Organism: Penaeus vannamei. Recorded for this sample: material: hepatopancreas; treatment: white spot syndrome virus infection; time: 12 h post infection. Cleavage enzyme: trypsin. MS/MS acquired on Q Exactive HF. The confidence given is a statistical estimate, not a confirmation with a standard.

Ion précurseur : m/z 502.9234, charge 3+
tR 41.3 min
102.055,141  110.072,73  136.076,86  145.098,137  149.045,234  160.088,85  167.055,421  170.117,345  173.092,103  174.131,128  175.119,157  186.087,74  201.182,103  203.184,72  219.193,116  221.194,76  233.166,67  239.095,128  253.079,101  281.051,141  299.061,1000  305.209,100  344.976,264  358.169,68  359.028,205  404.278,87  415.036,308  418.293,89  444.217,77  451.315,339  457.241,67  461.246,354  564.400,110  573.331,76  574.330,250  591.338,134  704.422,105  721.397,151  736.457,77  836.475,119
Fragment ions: {"175.119": "y1", "461.246": "y4", "574.330": "y5", "721.397": "y6", "173.092": "b2", "358.169": "b4", "457.241": "b5", "444.217": "y4-NH3", "145.098": "a2", "102.055": "immonium E"}
Sequences that fit:
- TAANVEEAFINTAR | 0.99
Modifications: none | Elemental formula: C64H103N19O23 | Theoretical neutral mass: 1505.7474 Da | Error: +0.6 ppm | Share of listed intensity explained: 22% | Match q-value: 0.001 | From protein: Ras-related protein Rab-2A (C7M84_021806, A0A3R7LR38) | Residues: 106-119 | Residues whose order the peaks leave open: T1-A2, A3-N4, E6-A8, N11-A13